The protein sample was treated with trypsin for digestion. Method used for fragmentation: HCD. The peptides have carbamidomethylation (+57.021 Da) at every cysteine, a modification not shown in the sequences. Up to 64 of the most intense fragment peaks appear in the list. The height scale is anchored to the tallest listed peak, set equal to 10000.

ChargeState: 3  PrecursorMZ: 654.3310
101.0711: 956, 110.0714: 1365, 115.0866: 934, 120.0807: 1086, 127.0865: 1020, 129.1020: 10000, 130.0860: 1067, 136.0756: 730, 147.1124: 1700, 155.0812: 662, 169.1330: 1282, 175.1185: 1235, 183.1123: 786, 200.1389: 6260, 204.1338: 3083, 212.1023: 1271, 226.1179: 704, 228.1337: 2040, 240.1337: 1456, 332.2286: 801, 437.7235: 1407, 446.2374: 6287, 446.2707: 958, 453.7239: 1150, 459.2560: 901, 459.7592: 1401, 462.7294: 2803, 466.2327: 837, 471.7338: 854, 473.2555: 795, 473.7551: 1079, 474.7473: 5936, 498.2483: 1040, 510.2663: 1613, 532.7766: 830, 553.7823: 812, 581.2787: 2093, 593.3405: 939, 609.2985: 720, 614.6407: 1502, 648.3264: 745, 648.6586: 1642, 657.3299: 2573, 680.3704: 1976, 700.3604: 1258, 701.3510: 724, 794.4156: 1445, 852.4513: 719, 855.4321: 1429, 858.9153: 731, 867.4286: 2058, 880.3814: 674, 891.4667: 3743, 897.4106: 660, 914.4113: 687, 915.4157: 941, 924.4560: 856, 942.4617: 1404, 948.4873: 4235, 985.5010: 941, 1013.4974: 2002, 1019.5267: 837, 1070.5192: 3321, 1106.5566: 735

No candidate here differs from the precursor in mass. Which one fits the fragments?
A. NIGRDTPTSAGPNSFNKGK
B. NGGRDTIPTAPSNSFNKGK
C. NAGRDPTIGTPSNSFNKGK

A
Number of matched b and y ions: 23 for A, 7 for B and 7 for C.

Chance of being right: 99%
Labelled peaks: 120.0807 = imm. F; 127.0865 = int. GP-CO; 129.1020 = y1-H2O; 130.0860 = y1-NH3; 147.1124 = y1; 155.0812 = int. GP; 200.1389 = a2; 204.1338 = y2; 212.1023 = int. PN; 226.1179 = int. AGP; 228.1337 = b2; 332.2286 = y3; 437.7235 = y8-NH3²⁺; 446.2374 = y8²⁺; 446.2707 = y4; 462.7294 = b9-H2O²⁺; 466.2327 = y9-NH3²⁺; 471.7338 = b9²⁺; 474.7473 = y9²⁺; 498.2483 = b10-H2O²⁺; 510.2663 = y10²⁺; 553.7823 = y11²⁺; 593.3405 = y5; 648.3264 = p-H2O³⁺; 648.6586 = p-NH3³⁺; 657.3299 = b6; 680.3704 = y6; 794.4156 = y7; 855.4321 = b8; 858.9153 = y17-NH3²⁺; 867.4286 = y17²⁺; 891.4667 = y8; 924.4560 = b9-H2O; 942.4617 = b9; 948.4873 = y9; 985.5010 = a10; 1013.4974 = b10; 1019.5267 = y10; 1070.5192 = b11; 1106.5566 = y11